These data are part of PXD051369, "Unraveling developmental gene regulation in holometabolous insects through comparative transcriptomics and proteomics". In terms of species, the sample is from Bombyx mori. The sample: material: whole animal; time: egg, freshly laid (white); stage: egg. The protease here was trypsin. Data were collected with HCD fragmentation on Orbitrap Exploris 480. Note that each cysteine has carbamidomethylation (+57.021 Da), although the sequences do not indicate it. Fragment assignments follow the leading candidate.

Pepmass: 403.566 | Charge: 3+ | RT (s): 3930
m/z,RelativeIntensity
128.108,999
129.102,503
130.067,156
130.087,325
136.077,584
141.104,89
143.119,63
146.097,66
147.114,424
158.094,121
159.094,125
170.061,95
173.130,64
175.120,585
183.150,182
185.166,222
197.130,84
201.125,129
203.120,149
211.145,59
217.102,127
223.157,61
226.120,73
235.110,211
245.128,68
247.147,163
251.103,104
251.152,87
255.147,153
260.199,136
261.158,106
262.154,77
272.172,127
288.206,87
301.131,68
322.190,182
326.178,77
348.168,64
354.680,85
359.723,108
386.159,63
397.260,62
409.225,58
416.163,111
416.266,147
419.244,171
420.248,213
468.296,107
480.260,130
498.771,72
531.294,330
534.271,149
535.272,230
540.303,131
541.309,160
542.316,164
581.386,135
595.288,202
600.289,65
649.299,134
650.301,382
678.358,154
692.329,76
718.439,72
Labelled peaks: 136.077 -> immonium Y | 129.102 -> y1-H2O | 147.114 -> y1 | 130.087 -> y1-NH3 | 185.166 -> a2 | 322.190 -> internal-HIA | 260.199 -> y2 | 581.386 -> y5 | 359.723 -> y6^2 | 468.296 -> y4 | 498.771 -> y8^2 | 718.439 -> y6 | 397.260 -> y3
Peptide call: LVDYHIAHLK, near certain
Matched intensity: 27%
Backbone bonds with an ion: 7 of 9
Residues whose order the peaks leave open: L1-V2, D3-Y4